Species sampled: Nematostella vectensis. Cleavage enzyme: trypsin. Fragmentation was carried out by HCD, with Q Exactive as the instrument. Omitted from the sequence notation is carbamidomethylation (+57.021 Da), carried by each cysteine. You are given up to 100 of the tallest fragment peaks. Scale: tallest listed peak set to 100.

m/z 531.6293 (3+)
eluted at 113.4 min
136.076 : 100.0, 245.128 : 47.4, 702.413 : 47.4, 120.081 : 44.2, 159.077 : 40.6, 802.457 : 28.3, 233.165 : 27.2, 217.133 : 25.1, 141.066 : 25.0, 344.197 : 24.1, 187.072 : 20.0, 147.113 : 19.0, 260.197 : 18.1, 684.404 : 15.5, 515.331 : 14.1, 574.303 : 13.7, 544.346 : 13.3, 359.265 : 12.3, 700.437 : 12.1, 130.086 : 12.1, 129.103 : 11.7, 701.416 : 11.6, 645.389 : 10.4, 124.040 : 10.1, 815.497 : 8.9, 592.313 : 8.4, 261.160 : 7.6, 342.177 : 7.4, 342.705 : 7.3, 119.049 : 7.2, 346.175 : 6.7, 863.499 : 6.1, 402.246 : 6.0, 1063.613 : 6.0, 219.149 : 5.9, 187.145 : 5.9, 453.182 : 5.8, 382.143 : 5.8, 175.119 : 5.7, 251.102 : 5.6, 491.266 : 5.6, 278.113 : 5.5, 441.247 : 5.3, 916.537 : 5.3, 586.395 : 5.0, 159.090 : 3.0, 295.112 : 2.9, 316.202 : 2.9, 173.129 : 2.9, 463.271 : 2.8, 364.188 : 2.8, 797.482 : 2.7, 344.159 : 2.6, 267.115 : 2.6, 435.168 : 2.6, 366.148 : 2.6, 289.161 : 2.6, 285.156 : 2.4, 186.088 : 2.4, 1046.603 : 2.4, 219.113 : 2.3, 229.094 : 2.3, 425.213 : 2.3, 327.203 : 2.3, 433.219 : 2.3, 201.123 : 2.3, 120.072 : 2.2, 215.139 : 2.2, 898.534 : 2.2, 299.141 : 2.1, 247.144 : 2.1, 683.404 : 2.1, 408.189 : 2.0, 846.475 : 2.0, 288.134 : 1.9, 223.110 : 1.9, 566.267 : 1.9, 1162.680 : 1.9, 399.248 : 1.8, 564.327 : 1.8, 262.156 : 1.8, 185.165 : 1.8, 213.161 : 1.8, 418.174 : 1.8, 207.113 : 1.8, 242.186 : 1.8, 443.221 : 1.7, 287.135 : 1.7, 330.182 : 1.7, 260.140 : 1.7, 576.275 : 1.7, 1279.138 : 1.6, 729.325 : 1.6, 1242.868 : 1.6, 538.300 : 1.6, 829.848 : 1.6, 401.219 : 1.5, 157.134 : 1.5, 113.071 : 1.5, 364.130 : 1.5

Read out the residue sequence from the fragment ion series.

The uncharged mass of the precursor at m/z 531.6293 (3+) is 1591.866 Da.

The y series goes from the C-terminus, and its starting value is water plus a proton (19.018):
y1 147.113: +128.095 = K
y2 260.197: +113.084 = L/I
y3 359.265: +99.068 = V
y5 544.346: +185.081 = a gap that could be A + N, or G + Q
y6 645.389: +101.043 = T
y7 702.413: +57.024 = G
y8 815.497: +113.084 = L/I
y9 916.537: +101.040 = T
y10 1063.613: +147.076 = F
y11 1162.680: +99.067 = V
What remains between the final y ion and the whole peptide (MH+)? 430.19 = a gap that this step does not resolve

The steps fix {430.19}VFTLGT{185.081}VLK, where a mass stands for residues that they leave open. Mass does not tell L from I, so L stands for either.

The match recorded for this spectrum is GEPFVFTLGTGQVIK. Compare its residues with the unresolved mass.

430.19 = GEPF (calculated 430.185)
185.081 = GQ (calculated 185.080)
Calculated mass 1591.861 Da; observed 1591.866 Da.

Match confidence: 99%
Peaks accounted for:
- y1, 147.11
- y2, 260.20
- y3, 359.27
- y5, 544.35
- y6, 645.39
- y7, 702.41
- y8, 815.50
- y9, 916.54
- y10, 1063.61
- y11, 1162.68
- b2, 187.07
- y1-H2O, 129.10
- y1-NH3, 130.09
- y2-H2O, 242.19
- y7-H2O, 684.40
- y7-H2O 2+, 342.71
- y8-H2O, 797.48
- y8-H2O 2+, 399.25
- y9-H2O, 898.53
- a2, 159.08
- int GQV, 285.16
- int TGQ, 287.14
- int GTGQ, 344.16
- int PFV, 344.20
- int PFVF, 491.27
- int PFVFT, 592.31
- imm(F), 120.08
Probably co-isolated: LSYMAYYNNLVLK (3+), giving b2 201.12, b3 364.19, b5 566.27, y5 586.40, y6 700.44, b6 729.33, y7 863.50